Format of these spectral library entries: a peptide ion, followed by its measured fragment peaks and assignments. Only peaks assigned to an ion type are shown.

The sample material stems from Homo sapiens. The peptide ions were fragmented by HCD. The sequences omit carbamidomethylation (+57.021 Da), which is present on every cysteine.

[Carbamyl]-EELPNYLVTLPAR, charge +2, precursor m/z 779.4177
136.074,2% (Y immonium)
145.061,18% (a1+)
169.096,2% (int. PA)
173.055,100% (b1+)
175.119,15% (y1+)
184.107,3% (int. PN-CO)
212.102,22% (int. PN)
284.087,3% (b2-H2O+)
302.097,47% (b2+)
325.185,14% (int. LPN)
326.184,7% (y3-NH3+)
343.208,30% (y3+)
375.165,31% (int. PNY)
415.183,3% (b3+)
456.292,7% (y4+)
488.249,9% (int. LPNY)
557.340,25% (y5+)
587.317,3% (int. PNYLV)
656.408,25% (y6+)
769.488,19% (y7+)
932.561,11% (y8+)
1046.600,9% (y9+)
1102.536,3% (b9+)
1143.648,76% (y10+)
P(correct): 0.99

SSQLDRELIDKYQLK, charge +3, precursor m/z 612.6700
129.102,100% (y1-H2O+)
130.086,32% (y1-NH3+)
136.075,47% (Y immonium)
147.076,67% (a2+)
147.112,38% (y1+)
157.061,9% (b2-H2O+)
175.071,39% (b2+)
216.097,9% (int. SQ)
244.129,9% (int. DK)
260.196,20% (y2+)
285.118,10% (b3-H2O+)
292.128,13% (int. YQ)
303.128,6% (b3+)
340.210,9% (y5++)
371.229,6% (y3-NH3+)
388.255,13% (y3+)
397.725,12% (y6++)
454.264,9% (y7++)
510.807,7% (y8++)
551.317,31% (y4+)
554.640,9% (y13+++)
583.653,16% (y14+++)
606.664,6% (prec-H2O+++)
606.993,9% (prec-NH3+++)
653.378,16% (y10++)
679.414,22% (y5+)
710.889,24% (y11++)
758.427,6% (y12-H2O++)
758.919,10% (y12-NH3++)
767.432,52% (y12++)
794.437,49% (y6+)
816.378,27% (b7+)
822.458,9% (y13-H2O++)
822.948,20% (y13-NH3++)
831.461,34% (y13++)
874.974,18% (y14++)
901.470,8% (a8+)
907.522,12% (y7+)
929.465,32% (b8+)
1042.551,9% (b9+)
1157.575,11% (b10+)
P(correct): 0.99

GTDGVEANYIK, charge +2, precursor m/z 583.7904
129.103,8% (y1-H2O+)
131.082,10% (a2+)
136.076,7% (Y immonium)
141.066,8% (b2-H2O+)
147.114,12% (y1+)
159.077,18% (b2+)
256.094,27% (b3-H2O+)
260.197,7% (y2+)
272.124,6% (int. DGV)
274.104,16% (b3+)
331.125,9% (b4+)
402.199,17% (a5+)
412.184,14% (b5-H2O+)
423.265,5% (y3+)
430.194,14% (b5+)
504.760,6% (y9++)
537.307,8% (y4+)
574.785,28% (prec-H2O++)
608.344,25% (y5+)
719.367,6% (y6-H2O+)
737.385,100% (y6+)
818.439,12% (y7-H2O+)
836.454,17% (y7+)
893.474,36% (y8+)
1008.504,39% (y9+)
P(correct): 0.99